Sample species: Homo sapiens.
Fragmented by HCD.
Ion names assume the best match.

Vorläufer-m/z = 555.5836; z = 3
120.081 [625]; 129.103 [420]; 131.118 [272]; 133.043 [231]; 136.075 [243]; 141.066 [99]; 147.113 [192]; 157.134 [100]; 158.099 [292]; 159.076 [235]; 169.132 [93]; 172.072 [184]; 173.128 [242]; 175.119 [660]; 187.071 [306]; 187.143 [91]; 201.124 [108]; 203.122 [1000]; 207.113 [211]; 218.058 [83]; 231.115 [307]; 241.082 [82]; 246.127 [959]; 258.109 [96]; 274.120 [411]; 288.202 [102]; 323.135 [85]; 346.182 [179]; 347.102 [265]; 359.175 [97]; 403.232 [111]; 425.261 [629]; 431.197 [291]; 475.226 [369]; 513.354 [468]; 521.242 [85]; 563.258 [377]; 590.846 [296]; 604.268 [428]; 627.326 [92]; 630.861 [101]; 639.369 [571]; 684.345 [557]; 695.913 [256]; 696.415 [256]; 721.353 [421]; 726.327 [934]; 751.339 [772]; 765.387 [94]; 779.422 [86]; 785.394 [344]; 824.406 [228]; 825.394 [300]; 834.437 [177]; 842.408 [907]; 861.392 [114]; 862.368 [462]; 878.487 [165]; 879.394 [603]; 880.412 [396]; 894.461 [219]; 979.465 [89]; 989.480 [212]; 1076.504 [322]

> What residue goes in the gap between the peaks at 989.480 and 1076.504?
A residue mass of 87.032, that of serine (S), matches the observed gap of 87.024.

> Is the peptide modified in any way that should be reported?
Yes, this peptide carries carbamidomethylation on C2.

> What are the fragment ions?
246.127: a2 | 842.408: y8 | 175.119: y1 | 425.261: y3 | 120.081: immonium F | 684.345: y6 | 274.120: b2 | 785.394: y7 | 1076.504: y10 | 825.394: y8-17 | 347.102: internal C(cam)GE | 133.043: immonium C(cam) | 824.406: y8-18 | 989.480: y9 | 288.202: y2 | 627.326: y5

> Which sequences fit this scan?
  LC(cam)GEESFGTGSDHIR | 95%

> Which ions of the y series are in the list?
y1, y2, y3, y5, y6, y7, y8, y9 and y10.

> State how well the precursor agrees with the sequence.
The m/z should be 555.5826 in theory, so the error is +1.8 ppm.

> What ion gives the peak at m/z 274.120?
m/z 274.120 is due to b2, that is, the first 2 residues (LC), charge 1+.

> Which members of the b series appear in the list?
b2.